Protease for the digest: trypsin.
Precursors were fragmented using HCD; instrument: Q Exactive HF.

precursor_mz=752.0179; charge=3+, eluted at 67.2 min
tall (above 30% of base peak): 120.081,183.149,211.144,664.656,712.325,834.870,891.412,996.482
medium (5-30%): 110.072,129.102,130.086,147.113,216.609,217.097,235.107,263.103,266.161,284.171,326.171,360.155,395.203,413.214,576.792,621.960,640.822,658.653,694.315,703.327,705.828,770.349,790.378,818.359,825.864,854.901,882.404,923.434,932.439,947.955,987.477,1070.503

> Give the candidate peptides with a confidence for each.
FDPIIEERHGGYQPSDEHK
Est. probability: 90%
Other possibilities: none

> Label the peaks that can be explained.
147.113 [y1], 284.171 [y2], 413.214 [y3], 712.325 [y6], 705.828 [y12(2+)], 770.349 [y13(2+)], 834.870 [y14(2+)], 891.412 [y15(2+)], 947.955 [y16(2+)], 996.482 [y17(2+)], 664.656 [y17(3+)], 263.103 [b2], 360.155 [b3], 129.102 [y1-18], 130.086 [y1-17], 266.161 [y2-18], 395.203 [y3-18], 694.315 [y6-18], 825.864 [y14-18(2+)], 882.404 [y15-18(2+)], 987.477 [y17-18(2+)], 854.901 [b15-18(2+)], 235.107 [a2], 183.149 [int. PI-28], 211.144 [int. PI], 326.171 [int. DPI], 110.072 [immonium H], 120.081 [immonium F]